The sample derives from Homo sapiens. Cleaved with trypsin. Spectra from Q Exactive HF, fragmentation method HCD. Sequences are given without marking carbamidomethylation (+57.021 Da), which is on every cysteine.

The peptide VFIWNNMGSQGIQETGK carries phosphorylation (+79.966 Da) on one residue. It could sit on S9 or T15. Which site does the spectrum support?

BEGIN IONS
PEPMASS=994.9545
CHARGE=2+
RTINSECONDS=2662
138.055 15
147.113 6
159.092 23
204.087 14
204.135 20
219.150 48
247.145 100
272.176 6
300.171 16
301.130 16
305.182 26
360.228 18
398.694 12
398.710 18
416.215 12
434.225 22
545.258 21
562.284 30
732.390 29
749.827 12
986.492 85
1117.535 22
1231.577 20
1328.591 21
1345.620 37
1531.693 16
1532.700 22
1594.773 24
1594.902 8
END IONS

The signal assigned to y3 at 305.182, y5 at 562.284 and y7 at 732.390 is compatible with S9 and not with T15. The site is S9, that is, VFIWNNMGS(+79.97)QGIQETGK.

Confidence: 99%
Fragment matches: y1 147.11, y2 204.14, y3 305.18, y4 434.23, y5 562.28, y7 732.39, b2 247.15, b3 360.23, y4-H2O 416.22, y5-NH3 545.26, y10-H3PO4 986.49, y11-H3PO4 1117.54, y12-H3PO4 1231.58, y13-H3PO4 1345.62, y14-H3PO4 1531.69, a2 219.15, int(IW-CO) 272.18, int(IW) 300.17, int(WN) 301.13, Imm-W 159.09, y14-H3PO4 M+1 1532.70